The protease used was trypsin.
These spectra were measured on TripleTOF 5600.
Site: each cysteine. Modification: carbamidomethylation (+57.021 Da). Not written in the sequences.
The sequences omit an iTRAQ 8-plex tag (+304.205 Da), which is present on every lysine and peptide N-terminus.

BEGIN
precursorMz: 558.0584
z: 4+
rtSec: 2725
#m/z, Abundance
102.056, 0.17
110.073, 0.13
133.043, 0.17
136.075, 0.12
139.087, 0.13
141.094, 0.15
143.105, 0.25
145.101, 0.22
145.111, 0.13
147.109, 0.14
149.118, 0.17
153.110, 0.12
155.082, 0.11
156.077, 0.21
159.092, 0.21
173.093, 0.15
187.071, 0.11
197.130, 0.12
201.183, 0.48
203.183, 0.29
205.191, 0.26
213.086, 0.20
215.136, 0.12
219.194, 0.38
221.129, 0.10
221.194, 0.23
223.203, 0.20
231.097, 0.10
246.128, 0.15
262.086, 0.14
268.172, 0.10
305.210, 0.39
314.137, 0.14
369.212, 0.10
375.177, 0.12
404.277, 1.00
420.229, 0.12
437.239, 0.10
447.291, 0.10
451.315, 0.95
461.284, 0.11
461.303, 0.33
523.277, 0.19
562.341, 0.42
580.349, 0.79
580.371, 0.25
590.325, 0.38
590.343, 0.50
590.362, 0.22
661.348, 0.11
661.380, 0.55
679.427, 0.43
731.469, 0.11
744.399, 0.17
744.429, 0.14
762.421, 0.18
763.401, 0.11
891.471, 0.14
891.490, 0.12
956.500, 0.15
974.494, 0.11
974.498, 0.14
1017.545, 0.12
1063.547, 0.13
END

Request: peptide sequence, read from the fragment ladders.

Precursor record: m/z 558.0584 | charge 4+ | neutral mass 2228.204 Da.

y ladder, starting at 19.018 for water plus a proton, read from the C-terminus:
y1 451.315: +432.297 = K(+304.21)
y2 580.371: +129.056 = E
y3 679.427: +99.056 = V
Delta mass, final y ion to intact peptide (MH+): 1549.78 = a gap that this step does not resolve

Series: b; read from: N-terminus; start: a proton (1.007):
b1 404.277: +403.270 = V with the terminal +304.21
b2 461.303: +57.026 = G
b3 590.343: +129.040 = E
b4 661.380: +71.037 = A
b5 762.421: +101.041 = T
b6 891.471: +129.050 = E
b8 1063.547: +172.076 = a gap that could be A + T

Across the two ladders, b 1063.547 to the complement of y 679.427: 487.25 = a gap that this step does not resolve

Sequence with mass gaps: VGEATE[172.076 Da][487.25 Da]VEK.

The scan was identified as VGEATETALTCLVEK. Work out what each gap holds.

172.076 Da is TA, whose residues add up to 172.085.
487.25 Da is LTC[+57.0215]L, whose residues add up to 487.246.
Whole peptide: calculated 2228.218 Da, measured 2228.204.

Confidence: 0.99
Identified fragments: imm C(cam) (133.043), intact tag (305.210), b1 (404.277), y1 (451.315), b2 (461.303), a3 (562.341), y2 (580.371), b3 (590.343), b4 (661.380), y3 (679.427), b5-18 (744.429), b5 (762.421), b6 (891.471), b7-18 (974.498), b8 (1063.547)